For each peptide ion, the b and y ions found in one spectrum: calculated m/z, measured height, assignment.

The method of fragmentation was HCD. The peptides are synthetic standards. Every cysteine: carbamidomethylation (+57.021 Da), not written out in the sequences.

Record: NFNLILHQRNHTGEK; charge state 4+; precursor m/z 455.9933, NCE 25
(147.113 30) [y1]
(217.616 3) [y4++]
(262.119 31) [b2]
(276.155 2) [y2]
(333.177 6) [y3]
(369.520 14) [y9+++]
(376.162 6) [b3]
(407.215 45) [y10+++]
(421.217 5) [y7++]
(434.225 10) [y4]
(444.909 54) [y11+++]
(482.604 69) [y12+++]
(485.247 18) [y8++]
(489.246 2) [b4]
(520.618 93) [y13+++]
(553.776 46) [y9++]
(569.641 44) [y14+++]
(610.318 86) [y10++]
(625.841 6) [b10++]
(666.860 100) [y11++]
(723.402 30) [y12++]
(780.424 11) [y13++]

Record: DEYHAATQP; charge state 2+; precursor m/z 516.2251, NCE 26
(116.071 100) [y1]
(244.129 2) [y2]
(245.077 8) [b2]
(344.140 2) [b6++]
(394.664 5) [b7++]
(458.693 3) [b8++]
(545.199 11) [b4]
(616.236 14) [b5]
(687.273 33) [b6]
(788.321 21) [b7]
(916.380 39) [b8]

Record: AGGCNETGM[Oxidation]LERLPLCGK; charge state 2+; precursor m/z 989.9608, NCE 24
(204.134 18) [y2]
(364.165 64) [y3]
(574.302 100) [y5]
(589.203 18) [b6]
(687.386 27) [y6]
(703.314 9) [b13++]
(817.405 18) [y14++]
(843.487 36) [y7]
(888.397 27) [b16++]
(897.421 9) [y15++]
(916.908 18) [b17++]
(925.932 64) [y16++]
(954.442 18) [y17++]
(1085.614 9) [y9]
(1232.649 9) [y10]
(1289.670 18) [y11]
(1292.536 27) [b12]
(1390.718 18) [y12]
(1405.620 73) [b13]
(1615.757 27) [b15]

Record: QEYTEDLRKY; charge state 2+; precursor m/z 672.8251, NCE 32
(182.081 15) [y1]
(258.108 29) [b2]
(310.176 8) [y2]
(421.172 8) [b3]
(462.743 18) [y7++]
(466.277 14) [y3]
(544.275 13) [y8++]
(579.361 100) [y4]
(582.288 12) [b9++]
(608.796 5) [y9++]
(694.388 50) [y5]
(823.431 62) [y6]
(924.479 88) [y7]
(1035.474 7) [b8]
(1087.542 99) [y8]
(1216.584 18) [y9]

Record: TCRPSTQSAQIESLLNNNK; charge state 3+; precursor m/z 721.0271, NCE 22
(147.113 4) [y1]
(261.156 7) [y2]
(262.086 2) [b2]
(375.199 12) [y3]
(401.725 2) [y7++]
(416.193 7) [b7++]
(418.187 9) [b3]
(459.709 12) [b8++]
(466.246 5) [y8++]
(489.242 48) [y4]
(495.227 25) [b9++]
(522.788 14) [y9++]
(559.256 100) [b10++]
(586.817 14) [y10++]
(602.326 61) [y5]
(615.798 73) [b11++]
(622.336 4) [y11++]
(680.320 46) [b12++]
(703.319 7) [b6]
(723.836 27) [b13++]
(780.378 21) [b14++]
(802.442 55) [y7]
(831.378 9) [b7]
(836.920 20) [b15++]
(872.447 4) [y16++]
(893.941 7) [b16++]
(918.410 7) [b8]
(931.484 73) [y8]
(950.498 2) [y17++]
(950.963 5) [b17++]
(989.447 20) [b9]
(1007.984 4) [b18++]
(1044.568 32) [y9]
(1117.505 21) [b10]
(1172.627 14) [y10]
(1230.590 5) [b11]

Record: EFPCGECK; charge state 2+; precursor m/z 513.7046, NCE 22
(277.118 7) [b2]
(307.143 2) [y2]
(375.649 100) [y6++]
(449.183 2) [y7++]
(493.208 6) [y4]
(653.238 4) [y5]
(750.291 34) [y6]

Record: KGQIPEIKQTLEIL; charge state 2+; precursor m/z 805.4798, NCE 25
(245.186 7) [y2]
(427.266 80) [b4]
(618.869 13) [b11++]
(653.362 7) [b6]
(683.390 53) [b12++]
(739.932 100) [b13++]
(766.446 27) [b7]
(1183.693 27) [y10]

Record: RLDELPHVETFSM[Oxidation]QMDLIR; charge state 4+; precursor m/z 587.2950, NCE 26
(175.119 16) [y1]
(288.203 13) [y2]
(324.181 8) [y5++]
(401.287 16) [y3]
(431.233 8) [b7++]
(461.728 8) [y7++]
(480.767 8) [b8++]
(505.244 5) [y8++]
(514.262 5) [b4]
(516.314 100) [y4]
(524.589 8) [b13+++]
(545.288 16) [b9++]
(595.812 39) [b10++]
(610.955 5) [b15+++]
(627.346 42) [b5]
(647.354 66) [y5]
(669.346 26) [b11++]
(712.862 42) [b12++]
(775.413 47) [y6]
(786.380 29) [b13++]
(850.409 29) [b14++]

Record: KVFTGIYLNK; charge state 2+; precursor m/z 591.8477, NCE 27
(147.113 7) [y1]
(228.171 14) [b2]
(261.156 15) [y2]
(374.240 7) [y3]
(375.239 6) [b3]
(476.287 3) [b4]
(533.308 2) [b5]
(537.303 10) [y4]
(646.392 9) [b6]
(650.387 3) [y5]
(707.409 16) [y6]
(808.456 22) [y7]
(809.456 18) [b7]
(922.540 15) [b8]
(955.525 100) [y8]
(1036.583 8) [b9]
(1054.593 44) [y9]

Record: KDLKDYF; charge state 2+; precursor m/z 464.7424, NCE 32
(166.086 100) [y1]
(244.129 22) [b2]
(300.671 4) [b5++]
(329.150 19) [y2]
(343.181 1) [y5++]
(357.213 36) [b3]
(382.203 9) [b6++]
(485.308 13) [b4]
(572.271 27) [y4]
(600.335 15) [b5]
(685.356 22) [y5]
(763.398 13) [b6]
(800.383 36) [y6]

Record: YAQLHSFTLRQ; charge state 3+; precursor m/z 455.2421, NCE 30
(147.076 11) [y1]
(235.108 16) [b2]
(303.178 6) [y2]
(307.158 3) [b5++]
(363.166 5) [b3]
(416.262 9) [y3]
(444.738 47) [y7++]
(501.280 20) [y8++]
(517.309 26) [y4]
(565.309 14) [y9++]
(600.828 100) [y10++]
(664.378 23) [y5]
(751.410 63) [y6]
(888.469 31) [y7]
(1001.553 11) [y8]